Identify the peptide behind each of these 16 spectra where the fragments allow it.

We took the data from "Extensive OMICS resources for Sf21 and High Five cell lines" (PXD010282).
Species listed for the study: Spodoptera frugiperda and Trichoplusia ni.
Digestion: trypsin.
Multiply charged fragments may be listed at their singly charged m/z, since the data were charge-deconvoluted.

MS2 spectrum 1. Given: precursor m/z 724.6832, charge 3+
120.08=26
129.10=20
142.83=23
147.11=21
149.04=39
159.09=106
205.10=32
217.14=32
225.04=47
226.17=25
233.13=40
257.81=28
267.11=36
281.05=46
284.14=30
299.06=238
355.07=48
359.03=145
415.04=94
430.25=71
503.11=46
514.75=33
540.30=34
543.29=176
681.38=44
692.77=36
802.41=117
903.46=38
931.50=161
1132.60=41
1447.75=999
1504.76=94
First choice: FGM(+15.99)SEVGMALSNPYKPAEAR isolated at M+1
Confidence: 90%
Mods: oxidation on M3
Elemental formula: C94H147N25O30S2
Bonds covered: 7 of 19
Explained peaks:
120.08=26 imm(F)
129.10=20 unknown
142.83=23 unknown
147.11=21 unknown
149.04=39 unknown
159.09=106 unknown
205.10=32 b2
217.14=32 unknown
225.04=47 unknown
226.17=25 unknown
233.13=40 unknown
257.81=28 unknown
267.11=36 unknown
281.05=46 unknown
284.14=30 unknown
299.06=238 unknown
355.07=48 unknown
359.03=145 unknown
415.04=94 unknown
430.25=71 unknown
503.11=46 unknown
514.75=33 y9-17(2+)
540.30=34 unknown
543.29=176 y5
681.38=44 unknown
692.77=36 unknown
802.41=117 y15(2+)
903.46=38 unknown
931.50=161 y8
1132.60=41 y10
1447.75=999 y13
1504.76=94 y14

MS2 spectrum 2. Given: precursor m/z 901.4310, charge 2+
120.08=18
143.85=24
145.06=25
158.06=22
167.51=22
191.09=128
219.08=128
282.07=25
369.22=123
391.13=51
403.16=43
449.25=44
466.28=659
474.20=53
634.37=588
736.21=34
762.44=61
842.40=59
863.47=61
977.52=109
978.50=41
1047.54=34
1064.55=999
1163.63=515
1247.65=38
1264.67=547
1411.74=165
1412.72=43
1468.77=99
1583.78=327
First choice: M(+15.99)AN(+0.98)GFTVSNTQPAPPPR
Confidence: 90%
Mods: oxidation on M1 and deamidation on N3
Elemental formula: C77H120N22O26S
Mass error: +0.5 ppm
Bonds covered: 12 of 16
Explained peaks:
120.08=18 imm(F)
143.85=24 unknown
145.06=25 unknown
158.06=22 unknown
167.51=22 unknown
191.09=128 a2
219.08=128 b2
282.07=25 unknown
369.22=123 y3
391.13=51 b4
403.16=43 unknown
449.25=44 y4-17
466.28=659 y4
474.20=53 b5-64
634.37=588 y6
736.21=34 unknown
762.44=61 y7
842.40=59 unknown
863.47=61 y8
977.52=109 y9
978.50=41 unknown
1047.54=34 y10-17
1064.55=999 y10
1163.63=515 y11
1247.65=38 y12-17
1264.67=547 y12
1411.74=165 y13
1412.72=43 unknown
1468.77=99 y14
1583.78=327 y15

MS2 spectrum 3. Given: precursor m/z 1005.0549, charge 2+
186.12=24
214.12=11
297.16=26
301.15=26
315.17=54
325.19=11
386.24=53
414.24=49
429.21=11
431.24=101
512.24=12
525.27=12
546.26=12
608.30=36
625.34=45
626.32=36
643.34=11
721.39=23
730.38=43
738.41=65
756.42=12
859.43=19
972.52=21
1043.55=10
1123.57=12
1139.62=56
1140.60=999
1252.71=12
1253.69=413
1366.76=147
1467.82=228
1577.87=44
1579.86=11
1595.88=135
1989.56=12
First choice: ISNVQTIIPALELAN(+0.98)QQR
Confidence: 99%
Mods: deamidation on N15
Elemental formula: C87H149N25O29
Mass error: -0.0 ppm
Bonds covered: 12 of 17
Explained peaks:
186.12=24 int. NV-28
214.12=11 int. NV
297.16=26 b3-18
301.15=26 int. SNV
315.17=54 b3
325.19=11 unknown
386.24=53 a4
414.24=49 b4
429.21=11 int. SNVQ
431.24=101 y3
512.24=12 unknown
525.27=12 b5-17
546.26=12 y4
608.30=36 unknown
625.34=45 b6-18
626.32=36 b6-17
643.34=11 b6
721.39=23 unknown
730.38=43 y6
738.41=65 b7-18
756.42=12 b7
859.43=19 y7
972.52=21 y8
1043.55=10 y9
1123.57=12 y10-17
1139.62=56 unknown
1140.60=999 y10
1252.71=12 unknown
1253.69=413 y11
1366.76=147 y12
1467.82=228 y13
1577.87=44 y14-18
1579.86=11 unknown
1595.88=135 y14
1989.56=12 unknown

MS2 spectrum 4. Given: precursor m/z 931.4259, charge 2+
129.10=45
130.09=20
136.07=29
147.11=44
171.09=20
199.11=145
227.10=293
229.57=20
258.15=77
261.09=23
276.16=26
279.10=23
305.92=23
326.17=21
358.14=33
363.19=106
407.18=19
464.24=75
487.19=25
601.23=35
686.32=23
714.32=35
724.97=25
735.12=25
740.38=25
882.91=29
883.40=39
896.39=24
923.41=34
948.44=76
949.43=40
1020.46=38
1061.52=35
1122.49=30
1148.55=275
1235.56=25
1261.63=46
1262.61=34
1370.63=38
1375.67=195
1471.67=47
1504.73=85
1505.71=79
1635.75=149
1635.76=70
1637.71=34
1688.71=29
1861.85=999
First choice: PEMENLSIGEIYTSEK, carrying a sodium ion in place of a proton (+21.982 Da) at an undetermined site
Confidence: 90%
Explained peaks:
129.10=45 y1-18
130.09=20 y1-17
136.07=29 imm(Y)
147.11=44 y1
171.09=20 unknown
199.11=145 a2
227.10=293 b2
229.57=20 unknown
258.15=77 y2-18
261.09=23 int. EM
276.16=26 y2
279.10=23 unknown
305.92=23 unknown
326.17=21 unknown
358.14=33 b3
363.19=106 y3
407.18=19 unknown
464.24=75 y4
487.19=25 b4
601.23=35 b5
686.32=23 a6
714.32=35 b6
724.97=25 unknown
735.12=25 unknown
740.38=25 y6
882.91=29 y15(2+)
883.40=39 y15(2+)+i
896.39=24 unknown
923.41=34 unknown
948.44=76 y8
949.43=40 unknown
1020.46=38 unknown
1061.52=35 y9
1122.49=30 b10
1148.55=275 y10
1235.56=25 b11
1261.63=46 y11
1262.61=34 unknown
1370.63=38 unknown
1375.67=195 y12
1471.67=47 unknown
1504.73=85 y13
1505.71=79 unknown
1635.75=149 unknown
1635.76=70 y14
1637.71=34 unknown
1688.71=29 unknown
1861.85=999 precursor

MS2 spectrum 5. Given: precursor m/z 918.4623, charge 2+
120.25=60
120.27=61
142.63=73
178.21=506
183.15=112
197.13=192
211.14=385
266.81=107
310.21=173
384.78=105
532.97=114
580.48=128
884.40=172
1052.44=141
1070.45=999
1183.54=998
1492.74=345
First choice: ITEPLVLGEGPHW(+15.99)DEK
Confidence: 30%
Runners-up: ITEPLVLGEGP(+15.99)HWDEK (prob. 5%)
Explained peaks for the first candidate:
120.25=60 unknown
120.27=61 unknown
142.63=73 unknown
178.21=506 unknown
183.15=112 int. PL-28
197.13=192 b2-18
211.14=385 int. PL
266.81=107 unknown
310.21=173 int. PLV
384.78=105 unknown
532.97=114 unknown
580.48=128 unknown
884.40=172 y7
1052.44=141 y9-18
1070.45=999 y9
1183.54=998 y10
1492.74=345 y13

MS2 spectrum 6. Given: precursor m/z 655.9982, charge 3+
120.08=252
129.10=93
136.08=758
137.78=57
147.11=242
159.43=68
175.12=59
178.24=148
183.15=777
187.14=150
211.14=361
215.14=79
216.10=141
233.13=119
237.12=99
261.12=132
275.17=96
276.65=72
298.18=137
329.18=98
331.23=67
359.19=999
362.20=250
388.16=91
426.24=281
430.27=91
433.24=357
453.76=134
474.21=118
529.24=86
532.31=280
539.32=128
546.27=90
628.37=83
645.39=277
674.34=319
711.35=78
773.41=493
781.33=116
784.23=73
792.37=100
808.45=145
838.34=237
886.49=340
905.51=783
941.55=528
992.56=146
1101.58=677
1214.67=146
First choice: FNGNLYTYSPYLVASQK isolated at M+1
Confidence: 99%
Mods: none
Elemental formula: C92H133N21O27
Bonds covered: 10 of 16
Explained peaks:
120.08=252 imm(F)
129.10=93 y1-18
136.08=758 imm(Y)
137.78=57 unknown
147.11=242 y1
159.43=68 unknown
175.12=59 unknown
178.24=148 unknown
183.15=777 unknown
187.14=150 unknown
211.14=361 unknown
215.14=79 unknown
216.10=141 unknown
233.13=119 unknown
237.12=99 unknown
261.12=132 unknown
275.17=96 y2
276.65=72 unknown
298.18=137 unknown
329.18=98 unknown
331.23=67 unknown
359.19=999 unknown
362.20=250 y3
388.16=91 unknown
426.24=281 unknown
430.27=91 unknown
433.24=357 y4
453.76=134 unknown
474.21=118 unknown
529.24=86 b5-17
532.31=280 y5
539.32=128 unknown
546.27=90 b5
628.37=83 y6-17
645.39=277 y6
674.34=319 unknown
711.35=78 unknown
773.41=493 unknown
781.33=116 unknown
784.23=73 unknown
792.37=100 b7-18
808.45=145 y7
838.34=237 unknown
886.49=340 unknown
905.51=783 y8
941.55=528 unknown
992.56=146 y9
1101.58=677 unknown
1214.67=146 unknown

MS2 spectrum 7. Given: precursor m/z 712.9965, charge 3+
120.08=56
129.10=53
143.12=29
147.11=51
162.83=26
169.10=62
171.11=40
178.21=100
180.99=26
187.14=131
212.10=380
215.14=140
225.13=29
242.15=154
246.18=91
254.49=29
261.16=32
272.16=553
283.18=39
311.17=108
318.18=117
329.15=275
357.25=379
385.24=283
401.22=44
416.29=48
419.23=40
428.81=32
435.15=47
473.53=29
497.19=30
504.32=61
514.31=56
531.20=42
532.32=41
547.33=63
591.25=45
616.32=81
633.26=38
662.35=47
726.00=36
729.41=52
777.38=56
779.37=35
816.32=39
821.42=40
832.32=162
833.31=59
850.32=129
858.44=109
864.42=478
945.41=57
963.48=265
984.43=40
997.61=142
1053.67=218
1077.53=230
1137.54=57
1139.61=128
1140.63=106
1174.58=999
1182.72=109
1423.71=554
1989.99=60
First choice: QTEN(+0.98)GFDGIPNVSDDMGIVK
Confidence: 90%
Mods: deamidation on N4
Elemental formula: C90H141N23O35S
Mass error: -0.2 ppm
Bonds covered: 12 of 19
Explained peaks:
120.08=56 imm(F)
129.10=53 y1-18
143.12=29 unknown
147.11=51 y1
162.83=26 unknown
169.10=62 unknown
171.11=40 unknown
178.21=100 unknown
180.99=26 unknown
187.14=131 unknown
212.10=380 b2-18
215.14=140 unknown
225.13=29 unknown
242.15=154 unknown
246.18=91 y2
254.49=29 unknown
261.16=32 unknown
272.16=553 unknown
283.18=39 unknown
311.17=108 int. PNV
318.18=117 unknown
329.15=275 unknown
357.25=379 unknown
385.24=283 unknown
401.22=44 int. MGIV
416.29=48 y4
419.23=40 unknown
428.81=32 unknown
435.15=47 int. N(+0.98)GFD
473.53=29 unknown
497.19=30 unknown
504.32=61 unknown
514.31=56 unknown
531.20=42 b5
532.32=41 unknown
547.33=63 y5
591.25=45 unknown
616.32=81 unknown
633.26=38 unknown
662.35=47 y6
726.00=36 unknown
729.41=52 unknown
777.38=56 y7
779.37=35 unknown
816.32=39 unknown
821.42=40 unknown
832.32=162 b8-18
833.31=59 b8-17
850.32=129 b8
858.44=109 unknown
864.42=478 y8
945.41=57 b9-18
963.48=265 y9
984.43=40 unknown
997.61=142 unknown
1053.67=218 unknown
1077.53=230 y10
1137.54=57 unknown
1139.61=128 unknown
1140.63=106 unknown
1174.58=999 y11
1182.72=109 unknown
1423.71=554 unknown
1989.99=60 unknown

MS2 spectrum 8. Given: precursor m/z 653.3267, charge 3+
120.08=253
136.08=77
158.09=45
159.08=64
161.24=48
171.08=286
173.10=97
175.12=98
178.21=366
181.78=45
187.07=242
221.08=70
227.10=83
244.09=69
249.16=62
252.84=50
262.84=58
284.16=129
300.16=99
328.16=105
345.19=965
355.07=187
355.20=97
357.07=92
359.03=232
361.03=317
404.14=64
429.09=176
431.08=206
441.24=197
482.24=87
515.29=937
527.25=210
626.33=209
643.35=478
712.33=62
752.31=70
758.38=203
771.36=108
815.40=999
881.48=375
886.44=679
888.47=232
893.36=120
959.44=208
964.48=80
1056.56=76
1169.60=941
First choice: GELGFDGLP(+15.99)GLAGDQGLP(+15.99)GR
Confidence: 70%
Explained peaks:
120.08=253 imm(F)
136.08=77 unknown
158.09=45 y1-17
159.08=64 a2
161.24=48 unknown
171.08=286 int. P(+15.99)G
173.10=97 y3(2+)
175.12=98 y1
178.21=366 unknown
181.78=45 unknown
187.07=242 b2
221.08=70 unknown
227.10=83 unknown
244.09=69 int. DQ
249.16=62 unknown
252.84=50 unknown
262.84=58 unknown
284.16=129 int. GLP(+15.99)
300.16=99 b3
328.16=105 y3-17
345.19=965 y3
355.07=187 unknown
355.20=97 int. P(+15.99)GLA
357.07=92 unknown
359.03=232 unknown
361.03=317 unknown
404.14=64 unknown
429.09=176 unknown
431.08=206 unknown
441.24=197 y4-17
482.24=87 unknown
515.29=937 y5
527.25=210 int. P(+15.99)GLAGD
626.33=209 y6-17
643.35=478 y6
712.33=62 unknown
752.31=70 unknown
758.38=203 y7
771.36=108 b8-18
815.40=999 y8
881.48=375 unknown
886.44=679 y9
888.47=232 unknown
893.36=120 unknown
959.44=208 b10
964.48=80 unknown
1056.56=76 unknown
1169.60=941 y12

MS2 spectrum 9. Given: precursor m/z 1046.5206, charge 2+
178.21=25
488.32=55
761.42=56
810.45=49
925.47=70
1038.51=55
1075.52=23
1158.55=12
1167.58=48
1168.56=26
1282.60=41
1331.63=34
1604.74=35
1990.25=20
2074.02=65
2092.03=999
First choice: RLPSAVADN(+0.98)AGYDSADLISR
Confidence: 60%
Explained peaks:
178.21=25 unknown
488.32=55 y4
761.42=56 y7
810.45=49 b8
925.47=70 b9
1038.51=55 unknown
1075.52=23 unknown
1158.55=12 unknown
1167.58=48 y11
1168.56=26 unknown
1282.60=41 y12
1331.63=34 b13
1604.74=35 b16
1990.25=20 unknown
2074.02=65 unknown
2092.03=999 precursor

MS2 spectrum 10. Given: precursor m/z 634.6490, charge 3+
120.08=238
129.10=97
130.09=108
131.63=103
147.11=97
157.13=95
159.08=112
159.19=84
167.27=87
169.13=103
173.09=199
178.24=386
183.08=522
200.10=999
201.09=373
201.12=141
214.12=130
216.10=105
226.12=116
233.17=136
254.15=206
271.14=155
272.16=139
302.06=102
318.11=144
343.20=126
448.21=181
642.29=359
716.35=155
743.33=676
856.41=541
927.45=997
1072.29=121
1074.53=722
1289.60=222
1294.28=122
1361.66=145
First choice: AQASLAANTFAITGHGEN(+0.98)K
Confidence: 95%
Mods: deamidation on N18
Elemental formula: C81H128N24O29
Mass error: -1.4 ppm
Bonds covered: 11 of 18
Explained peaks:
120.08=238 imm(F)
129.10=97 y1-18
130.09=108 y1-17
131.63=103 unknown
147.11=97 y1
157.13=95 unknown
159.08=112 int. AS
159.19=84 unknown
167.27=87 unknown
169.13=103 unknown
173.09=199 unknown
178.24=386 unknown
183.08=522 b2-17
200.10=999 b2
201.09=373 unknown
201.12=141 int. SL
214.12=130 unknown
216.10=105 int. NT
226.12=116 unknown
233.17=136 unknown
254.15=206 int. ASL-18
271.14=155 b3
272.16=139 int. ASL
302.06=102 unknown
318.11=144 unknown
343.20=126 int. ASLA
448.21=181 y4
642.29=359 y6
716.35=155 y14(2+)
743.33=676 y7
856.41=541 y8
927.45=997 y9
1072.29=121 unknown
1074.53=722 y10
1289.60=222 y12
1294.28=122 unknown
1361.66=145 unknown

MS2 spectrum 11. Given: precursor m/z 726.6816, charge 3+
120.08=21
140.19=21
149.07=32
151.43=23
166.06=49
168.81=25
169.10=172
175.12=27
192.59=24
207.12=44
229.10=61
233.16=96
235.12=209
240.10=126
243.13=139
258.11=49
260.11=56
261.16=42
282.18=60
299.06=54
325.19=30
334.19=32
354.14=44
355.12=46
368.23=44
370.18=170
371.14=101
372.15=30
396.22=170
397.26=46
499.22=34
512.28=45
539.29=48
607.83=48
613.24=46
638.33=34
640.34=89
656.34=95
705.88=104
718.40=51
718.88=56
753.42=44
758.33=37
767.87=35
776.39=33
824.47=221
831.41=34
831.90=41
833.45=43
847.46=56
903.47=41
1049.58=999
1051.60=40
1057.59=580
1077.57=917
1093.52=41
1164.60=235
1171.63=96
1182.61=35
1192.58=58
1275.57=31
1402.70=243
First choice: C(+39.99)ILEQMQQDPQALQDHLK
Confidence: 70%
Explained peaks:
120.08=21 unknown
140.19=21 unknown
149.07=32 unknown
151.43=23 unknown
166.06=49 unknown
168.81=25 unknown
169.10=172 unknown
175.12=27 unknown
192.59=24 unknown
207.12=44 unknown
229.10=61 a2
233.16=96 unknown
235.12=209 unknown
240.10=126 unknown
243.13=139 unknown
258.11=49 unknown
260.11=56 unknown
261.16=42 unknown
282.18=60 unknown
299.06=54 unknown
325.19=30 unknown
334.19=32 unknown
354.14=44 unknown
355.12=46 unknown
368.23=44 unknown
370.18=170 b3
371.14=101 unknown
372.15=30 int. QQD
396.22=170 unknown
397.26=46 y3
499.22=34 b4
512.28=45 y4
539.29=48 unknown
607.83=48 unknown
613.24=46 unknown
638.33=34 y11-17(2+)
640.34=89 y5
656.34=95 unknown
705.88=104 unknown
718.40=51 unknown
718.88=56 unknown
753.42=44 y6
758.33=37 b6
767.87=35 y13-17(2+)
776.39=33 y13(2+)
824.47=221 y7
831.41=34 y14-18(2+)
831.90=41 y14-17(2+)
833.45=43 unknown
847.46=56 unknown
903.47=41 unknown
1049.58=999 y9
1051.60=40 unknown
1057.59=580 unknown
1077.57=917 unknown
1093.52=41 unknown
1164.60=235 y10
1171.63=96 unknown
1182.61=35 unknown
1192.58=58 unknown
1275.57=31 unknown
1402.70=243 y12-18

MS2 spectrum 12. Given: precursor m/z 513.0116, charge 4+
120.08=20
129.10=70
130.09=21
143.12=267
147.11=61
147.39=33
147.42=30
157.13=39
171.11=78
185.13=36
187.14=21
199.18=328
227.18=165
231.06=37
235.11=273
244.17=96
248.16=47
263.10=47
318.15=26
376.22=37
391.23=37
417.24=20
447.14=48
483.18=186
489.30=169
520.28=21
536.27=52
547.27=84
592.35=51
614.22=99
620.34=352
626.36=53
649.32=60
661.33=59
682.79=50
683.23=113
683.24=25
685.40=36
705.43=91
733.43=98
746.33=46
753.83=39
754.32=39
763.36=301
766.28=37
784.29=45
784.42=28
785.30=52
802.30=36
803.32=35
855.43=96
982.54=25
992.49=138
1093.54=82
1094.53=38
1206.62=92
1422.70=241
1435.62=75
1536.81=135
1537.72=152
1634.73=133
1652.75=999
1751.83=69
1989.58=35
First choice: LLAVN(+0.98)DTDITHATHEQAAK
Confidence: 90%
Mods: deamidation on N5
Elemental formula: C87H141N25O32
Mass error: -0.1 ppm
Bonds covered: 12 of 18
Explained peaks:
120.08=20 unknown
129.10=70 y1-18
130.09=21 y1-17
143.12=267 int. AV-28
147.11=61 y1
147.39=33 unknown
147.42=30 unknown
157.13=39 int. LA-28
171.11=78 int. AV
185.13=36 int. LA
187.14=21 unknown
199.18=328 a2
227.18=165 b2
231.06=37 int. N(+0.98)D
235.11=273 unknown
244.17=96 unknown
248.16=47 unknown
263.10=47 unknown
318.15=26 unknown
376.22=37 unknown
391.23=37 unknown
417.24=20 y4
447.14=48 int. N(+0.98)DTD
483.18=186 unknown
489.30=169 unknown
520.28=21 unknown
536.27=52 unknown
547.27=84 y10(2+)
592.35=51 unknown
614.22=99 unknown
620.34=352 unknown
626.36=53 unknown
649.32=60 unknown
661.33=59 y12(2+)
682.79=50 unknown
683.23=113 unknown
683.24=25 unknown
685.40=36 unknown
705.43=91 unknown
733.43=98 unknown
746.33=46 unknown
753.83=39 unknown
754.32=39 unknown
763.36=301 unknown
766.28=37 unknown
784.29=45 unknown
784.42=28 unknown
785.30=52 unknown
802.30=36 unknown
803.32=35 unknown
855.43=96 y8
982.54=25 unknown
992.49=138 y9
1093.54=82 y10
1094.53=38 unknown
1206.62=92 y11
1422.70=241 y13
1435.62=75 unknown
1536.81=135 unknown
1537.72=152 y14
1634.73=133 y15-18
1652.75=999 y15
1751.83=69 y16
1989.58=35 unknown

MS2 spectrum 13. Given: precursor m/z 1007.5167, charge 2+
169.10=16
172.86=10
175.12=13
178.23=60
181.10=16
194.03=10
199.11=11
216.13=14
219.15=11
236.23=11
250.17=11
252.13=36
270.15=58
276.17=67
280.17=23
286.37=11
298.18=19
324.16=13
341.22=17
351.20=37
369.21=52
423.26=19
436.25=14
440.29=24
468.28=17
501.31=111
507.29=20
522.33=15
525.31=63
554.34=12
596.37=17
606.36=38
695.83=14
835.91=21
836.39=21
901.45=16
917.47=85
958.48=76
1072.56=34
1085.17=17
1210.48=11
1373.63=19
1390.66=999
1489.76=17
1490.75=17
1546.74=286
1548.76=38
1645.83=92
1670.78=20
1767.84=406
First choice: APTVVGVPNFN(+0.98)ATEDAAALR
Confidence: 60%
Runners-up: APTVVGVPN(+0.98)FNATEDAAALR (prob. 30%)
Explained peaks for the first candidate:
169.10=16 b2
172.86=10 unknown
175.12=13 y1
178.23=60 unknown
181.10=16 int. PT-18
194.03=10 unknown
199.11=11 int. PT
216.13=14 unknown
219.15=11 unknown
236.23=11 unknown
250.17=11 unknown
252.13=36 b3-18
270.15=58 b3
276.17=67 unknown
280.17=23 int. PTV-18
286.37=11 unknown
298.18=19 int. PTV
324.16=13 unknown
341.22=17 a4
351.20=37 b4-18
369.21=52 b4
423.26=19 unknown
436.25=14 unknown
440.29=24 a5
468.28=17 b5
501.31=111 y5
507.29=20 b6-18
522.33=15 unknown
525.31=63 b6
554.34=12 unknown
596.37=17 unknown
606.36=38 b7-18
695.83=14 y13(2+)
835.91=21 unknown
836.39=21 unknown
901.45=16 unknown
917.47=85 y9
958.48=76 unknown
1072.56=34 unknown
1085.17=17 unknown
1210.48=11 unknown
1373.63=19 y13-17
1390.66=999 y13
1489.76=17 unknown
1490.75=17 unknown
1546.74=286 y15
1548.76=38 unknown
1645.83=92 y16
1670.78=20 unknown
1767.84=406 unknown

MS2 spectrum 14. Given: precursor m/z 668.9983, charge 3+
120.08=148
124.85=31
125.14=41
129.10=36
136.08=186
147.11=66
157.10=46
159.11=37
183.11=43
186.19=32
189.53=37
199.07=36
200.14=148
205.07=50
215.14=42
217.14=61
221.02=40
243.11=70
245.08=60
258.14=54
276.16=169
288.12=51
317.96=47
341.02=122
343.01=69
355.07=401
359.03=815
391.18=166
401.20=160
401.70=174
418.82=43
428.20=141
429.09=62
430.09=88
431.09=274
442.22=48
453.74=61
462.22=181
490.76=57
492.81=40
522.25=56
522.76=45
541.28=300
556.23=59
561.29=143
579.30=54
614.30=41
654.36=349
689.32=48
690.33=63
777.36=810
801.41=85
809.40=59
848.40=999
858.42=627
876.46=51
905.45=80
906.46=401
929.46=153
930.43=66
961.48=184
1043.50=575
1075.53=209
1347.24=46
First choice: IPC(+57.02)AVLM(+15.99)GANIASEVADEK isolated at M+1
Confidence: 98%
Mods: carbamidomethylation on C3 and oxidation on M7
Elemental formula: C84H142N22O30S2
Bonds covered: 15 of 18
Explained peaks:
120.08=148 unknown
124.85=31 unknown
125.14=41 unknown
129.10=36 y1-18
136.08=186 unknown
147.11=66 y1
157.10=46 unknown
159.11=37 unknown
183.11=43 unknown
186.19=32 unknown
189.53=37 unknown
199.07=36 unknown
200.14=148 unknown
205.07=50 int. M(+15.99)G
215.14=42 unknown
217.14=61 unknown
221.02=40 unknown
243.11=70 int. GAN
245.08=60 int. DE
258.14=54 y2-18
276.16=169 y2
288.12=51 unknown
317.96=47 unknown
341.02=122 unknown
343.01=69 unknown
355.07=401 unknown
359.03=815 unknown
391.18=166 y3
401.20=160 int. IASE
401.70=174 unknown
418.82=43 unknown
428.20=141 int. PC(+57.02)AV
429.09=62 unknown
430.09=88 unknown
431.09=274 unknown
442.22=48 b4
453.74=61 unknown
462.22=181 y4
490.76=57 unknown
492.81=40 unknown
522.25=56 unknown
522.76=45 unknown
541.28=300 b5
556.23=59 unknown
561.29=143 y5
579.30=54 unknown
614.30=41 unknown
654.36=349 b6
689.32=48 unknown
690.33=63 y6
777.36=810 y7
801.41=85 b7
809.40=59 unknown
848.40=999 y8
858.42=627 b8
876.46=51 unknown
905.45=80 unknown
906.46=401 unknown
929.46=153 b9
930.43=66 unknown
961.48=184 y9
1043.50=575 b10
1075.53=209 y10
1347.24=46 unknown

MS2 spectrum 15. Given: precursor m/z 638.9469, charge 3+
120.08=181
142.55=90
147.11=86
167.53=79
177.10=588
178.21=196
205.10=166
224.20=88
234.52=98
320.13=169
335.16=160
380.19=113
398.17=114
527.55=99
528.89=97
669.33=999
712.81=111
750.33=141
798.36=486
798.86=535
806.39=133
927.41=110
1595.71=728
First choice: GFDPGQDTYQHPPSD(-18.01)GSK
Confidence: 20%
Runners-up: GFDPGQDTYQHPPS(-18.01)DGSK (prob. 10%); GFDPGQDTYQHPPSDGS(-18.01)K (prob. 10%)
Explained peaks for the first candidate:
120.08=181 imm(F)
142.55=90 unknown
147.11=86 y1
167.53=79 unknown
177.10=588 a2
178.21=196 unknown
205.10=166 b2
224.20=88 unknown
234.52=98 unknown
320.13=169 b3
335.16=160 y7(2+)
380.19=113 unknown
398.17=114 int. DPGQ
527.55=99 unknown
528.89=97 unknown
669.33=999 y7
712.81=111 y13-17(2+)
750.33=141 unknown
798.36=486 y15(2+)
798.86=535 y15(2+)+i
806.39=133 y8
927.41=110 unknown
1595.71=728 y15

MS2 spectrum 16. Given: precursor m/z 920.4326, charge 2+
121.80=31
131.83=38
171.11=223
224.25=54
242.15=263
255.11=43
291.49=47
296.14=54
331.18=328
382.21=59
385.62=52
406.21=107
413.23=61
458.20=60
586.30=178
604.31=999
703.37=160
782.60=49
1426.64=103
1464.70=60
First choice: VAAATGNEM(+15.99)FEVPTGW(+15.99)K
Confidence: 40%
Explained peaks:
121.80=31 unknown
131.83=38 unknown
171.11=223 b2
224.25=54 unknown
242.15=263 b3
255.11=43 unknown
291.49=47 unknown
296.14=54 unknown
331.18=328 y2-18
382.21=59 unknown
385.62=52 unknown
406.21=107 y3
413.23=61 unknown
458.20=60 int. PTGW(+15.99)
586.30=178 y5-18
604.31=999 y5
703.37=160 y6
782.60=49 unknown
1426.64=103 y12
1464.70=60 unknown